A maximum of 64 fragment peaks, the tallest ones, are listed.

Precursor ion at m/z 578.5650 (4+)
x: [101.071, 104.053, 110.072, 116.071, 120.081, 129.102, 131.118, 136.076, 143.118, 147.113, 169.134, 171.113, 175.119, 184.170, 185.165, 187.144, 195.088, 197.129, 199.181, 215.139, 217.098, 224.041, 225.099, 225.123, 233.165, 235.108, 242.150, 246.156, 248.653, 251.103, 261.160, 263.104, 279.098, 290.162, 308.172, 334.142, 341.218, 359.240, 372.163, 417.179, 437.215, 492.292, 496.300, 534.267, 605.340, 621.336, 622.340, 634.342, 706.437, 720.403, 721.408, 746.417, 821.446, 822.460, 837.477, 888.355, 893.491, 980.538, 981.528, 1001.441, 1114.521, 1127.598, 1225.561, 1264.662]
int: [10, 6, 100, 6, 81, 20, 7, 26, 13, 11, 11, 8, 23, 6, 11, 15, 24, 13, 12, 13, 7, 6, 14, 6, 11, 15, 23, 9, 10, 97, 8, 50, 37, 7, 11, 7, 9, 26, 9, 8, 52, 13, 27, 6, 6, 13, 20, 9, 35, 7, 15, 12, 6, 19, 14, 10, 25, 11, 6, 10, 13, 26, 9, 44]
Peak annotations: y1 = 175.119; y2 = 246.156; y3 = 359.240; y4 = 496.300; y4++ = 248.653; y6 = 706.437; y7 = 837.477; y8 = 980.538; y9 = 1127.598; y10 = 1264.662; b2 = 195.088; b3 = 308.172; b4 = 437.215; b5 = 534.267; b7 = 746.417; b3-H2O = 290.162; int. GI-CO = 143.118; int. PV-CO = 169.134; int. GI = 171.113; int. IT-CO = 187.144; int. PV = 197.129; int. IT = 215.139; int. SH = 225.099; imm. M = 104.053; imm. H = 110.072; imm. F = 120.081
Top candidate: HGIEPVITLSHFE(me)MPLHLAR, 0.90
Modifications: methylation on E13; Monoisotopic mass: 2310.2307 Da; Explained intensity: 51%; Backbone bonds with an ion: 14 of 19; Taxon: Bacillus subtilis; Measured neutral mass: 2310.231 Da

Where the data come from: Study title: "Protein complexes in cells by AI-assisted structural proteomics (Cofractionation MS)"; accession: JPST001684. The origin of the sample is Bacillus subtilis subsp. subtilis str. 168. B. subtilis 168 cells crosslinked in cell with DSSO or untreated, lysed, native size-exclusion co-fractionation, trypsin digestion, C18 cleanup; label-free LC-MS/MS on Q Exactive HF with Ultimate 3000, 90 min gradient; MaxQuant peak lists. Experimental condition: strain: 168. Proteolytic enzyme: trypsin.